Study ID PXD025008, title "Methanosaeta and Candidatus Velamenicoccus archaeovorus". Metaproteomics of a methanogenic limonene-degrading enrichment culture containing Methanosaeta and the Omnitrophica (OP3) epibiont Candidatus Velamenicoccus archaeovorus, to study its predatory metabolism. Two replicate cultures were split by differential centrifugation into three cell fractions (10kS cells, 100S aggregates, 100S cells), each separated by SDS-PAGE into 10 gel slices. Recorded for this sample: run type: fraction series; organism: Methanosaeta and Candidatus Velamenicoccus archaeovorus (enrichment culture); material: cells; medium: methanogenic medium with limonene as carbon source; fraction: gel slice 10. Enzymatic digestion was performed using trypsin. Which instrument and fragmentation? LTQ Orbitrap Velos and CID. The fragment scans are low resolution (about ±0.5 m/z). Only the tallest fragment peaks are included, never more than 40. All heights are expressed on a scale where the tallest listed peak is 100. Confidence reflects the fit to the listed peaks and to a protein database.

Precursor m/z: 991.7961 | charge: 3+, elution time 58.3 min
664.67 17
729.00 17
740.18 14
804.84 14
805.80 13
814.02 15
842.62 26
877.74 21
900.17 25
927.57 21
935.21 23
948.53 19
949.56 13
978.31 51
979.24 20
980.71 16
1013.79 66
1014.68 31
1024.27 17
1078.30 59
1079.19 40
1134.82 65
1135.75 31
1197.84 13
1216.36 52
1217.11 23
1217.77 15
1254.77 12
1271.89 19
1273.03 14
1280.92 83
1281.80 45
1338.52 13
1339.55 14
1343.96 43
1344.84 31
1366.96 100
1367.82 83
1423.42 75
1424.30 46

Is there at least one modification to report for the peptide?
No modifications to list.

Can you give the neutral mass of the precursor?
Subtract 1.00728 from the m/z and multiply the result by 3: 2972.366 Da.

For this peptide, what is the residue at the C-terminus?
Arginine (R)

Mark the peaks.
y7 = 927.57, y10^2 +ERD = 664.67, y11^2 +E = 729.00, y14^2 +APE = 877.74, y16^2 +SN = 978.31, y17^2 +A = 1013.79, y18^2 +E = 1078.30, y19^2 +L = 1134.82, y20^2 +Y = 1216.36, y21^2 +E = 1280.92, y22^2 +D = 1338.52, y23^2 +G = 1366.96, y24^2 +L = 1423.42, b8 = 948.53, b18^2 = 1024.27, b21^2 +FAE = 1197.84, b23^2 +YE = 1343.96, b8 13C = 949.56

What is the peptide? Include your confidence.
KLGDEYLEASNAPEEERDFAEYELR - 99%

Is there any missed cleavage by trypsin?
missed=2; after K1 and R17.

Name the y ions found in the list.
y7, y10, y11, y14, y16, y17, y18, y19, y20, y21, y22, y23 and y24.

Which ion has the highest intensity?
m/z 1366.96: y23^2, the last 23 residues (GDEYLEASNAPEEERDFAEYELR), charge 2+.